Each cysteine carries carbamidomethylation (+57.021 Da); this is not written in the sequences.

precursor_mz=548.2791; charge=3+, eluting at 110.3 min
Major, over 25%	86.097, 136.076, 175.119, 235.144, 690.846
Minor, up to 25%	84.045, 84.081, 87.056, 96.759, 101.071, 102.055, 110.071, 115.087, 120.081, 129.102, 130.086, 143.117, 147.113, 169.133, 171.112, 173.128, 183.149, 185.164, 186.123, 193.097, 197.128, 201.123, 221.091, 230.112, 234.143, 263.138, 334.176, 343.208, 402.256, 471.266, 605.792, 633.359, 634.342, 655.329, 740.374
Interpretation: YVAVTQFESTDARR
ID confidence: good
Molecular formula: C71H111N21O24
Precursor error: +2.7 ppm
Bond coverage: 6 of 13
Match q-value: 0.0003
Protein match: Aminopeptidase (TRIADDRAFT_22803, B3RRX5)
Protein positions: 133-146
Observed mass: 1641.815 Da
Residues the ladder does not order: T5-D11, A12-R13
Matched peaks:
m/z 84.045: Imm-E-H2O
m/z 101.071: Imm-Q
m/z 102.055: Imm-E
m/z 120.081: Imm-F
m/z 136.076: Imm-Y
m/z 143.117: internal VA-CO
m/z 171.112: internal VA
m/z 173.128: internal VT-CO
m/z 175.119: y(1)
m/z 201.123: internal VT
m/z 230.112: internal TQ
m/z 235.144: a(2)
m/z 263.138: b(2)
m/z 334.176: b(3)
m/z 402.256: y(3)
m/z 605.792: y(10)++
m/z 655.329: y(11)++
m/z 690.846: y(12)++
m/z 740.374: y(13)++

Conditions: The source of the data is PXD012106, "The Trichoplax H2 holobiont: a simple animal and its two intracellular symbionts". Taxonomy: Trichoplax sp. H2. Experimental condition: material: whole animals. Proteins were proteolysed with trypsin. Which instrument and fragmentation? Q Exactive and HCD.